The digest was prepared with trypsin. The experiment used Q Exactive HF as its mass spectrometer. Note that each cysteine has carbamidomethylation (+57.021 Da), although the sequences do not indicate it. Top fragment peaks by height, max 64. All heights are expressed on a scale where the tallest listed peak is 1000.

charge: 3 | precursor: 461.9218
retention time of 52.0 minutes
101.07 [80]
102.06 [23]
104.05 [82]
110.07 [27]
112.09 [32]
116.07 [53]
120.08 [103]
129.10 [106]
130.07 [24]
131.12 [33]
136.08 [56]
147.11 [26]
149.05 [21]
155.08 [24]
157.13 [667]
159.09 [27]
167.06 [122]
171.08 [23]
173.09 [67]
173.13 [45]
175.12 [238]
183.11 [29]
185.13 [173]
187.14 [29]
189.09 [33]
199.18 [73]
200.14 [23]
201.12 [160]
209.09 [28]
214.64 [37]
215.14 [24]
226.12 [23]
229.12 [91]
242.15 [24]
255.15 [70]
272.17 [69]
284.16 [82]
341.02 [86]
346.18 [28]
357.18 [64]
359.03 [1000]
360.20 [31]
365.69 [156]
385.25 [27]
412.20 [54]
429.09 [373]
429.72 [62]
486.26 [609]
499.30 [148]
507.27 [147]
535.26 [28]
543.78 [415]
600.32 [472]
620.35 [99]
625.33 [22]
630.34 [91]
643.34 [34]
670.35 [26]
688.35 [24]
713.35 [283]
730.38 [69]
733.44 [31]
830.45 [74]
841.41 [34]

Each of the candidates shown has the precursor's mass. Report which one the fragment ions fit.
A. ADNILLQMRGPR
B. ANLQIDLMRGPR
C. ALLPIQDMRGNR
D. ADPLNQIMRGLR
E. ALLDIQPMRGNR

E, i.e. ALLDIQPMRGNR. The b and y ion matches total 2 for A, 2 for B, 5 for C, 1 for D and 9 for E.

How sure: secure
Peak identities: 175.12 is y1; 346.18 is y3; 730.38 is y6; 365.69 is y6++; 429.72 is y7++; 486.26 is y8++; 543.78 is y9++; 600.32 is y10++; 185.13 is b2; 713.35 is y6-NH3; 357.18 is y6-NH3++; 841.41 is y7-NH3; 535.26 is y9-NH3++; 157.13 is a2; 201.12 is int. LD-CO; 226.12 is int. QP; 229.12 is int. LD; 242.15 is int. IQ; 101.07 is Q immonium; 104.05 is M immonium; 112.09 is R-NH3 immonium
Likely interfering peptide: AENKISIMNLPR (3+), giving 272.17 is y2; 385.25 is y3; 499.30 is y4; 630.34 is y5; 643.34 is b6; 830.45 is y7